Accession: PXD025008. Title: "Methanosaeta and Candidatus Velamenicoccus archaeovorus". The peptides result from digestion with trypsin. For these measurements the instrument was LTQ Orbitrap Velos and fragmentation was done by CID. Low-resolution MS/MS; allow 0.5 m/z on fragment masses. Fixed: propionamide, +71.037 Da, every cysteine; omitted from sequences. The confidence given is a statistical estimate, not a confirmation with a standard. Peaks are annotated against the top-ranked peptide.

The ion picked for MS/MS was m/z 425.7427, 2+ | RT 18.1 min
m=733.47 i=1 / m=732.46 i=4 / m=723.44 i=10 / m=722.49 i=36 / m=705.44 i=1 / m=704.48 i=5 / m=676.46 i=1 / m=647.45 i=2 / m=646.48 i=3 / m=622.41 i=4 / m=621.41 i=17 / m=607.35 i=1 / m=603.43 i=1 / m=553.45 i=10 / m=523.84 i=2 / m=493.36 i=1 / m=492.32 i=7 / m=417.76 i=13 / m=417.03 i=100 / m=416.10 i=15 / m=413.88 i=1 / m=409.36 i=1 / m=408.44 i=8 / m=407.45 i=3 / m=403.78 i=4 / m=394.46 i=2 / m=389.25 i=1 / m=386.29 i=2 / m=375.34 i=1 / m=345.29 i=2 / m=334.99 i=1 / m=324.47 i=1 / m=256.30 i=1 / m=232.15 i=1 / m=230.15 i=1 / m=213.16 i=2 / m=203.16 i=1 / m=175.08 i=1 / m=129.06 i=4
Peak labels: 492.32 is y4, 621.41 is y5 +E, 722.49 is y6 +T, 704.48 is y6-H2O, 417.03 is p-H2O^2+, 493.36 is y4 isotope, 622.41 is y5 isotope, 723.44 is y6 isotope
Shortlist:
#1 KTEFLGR (99%)
Modifications: none
Chemical formula: C38H63N11O11
Calculated mass: 849.4709 Da
Precursor mass error: -0.0 ppm
Cleavages seen: 3 of 6
Stretches of unproven order: F4-R7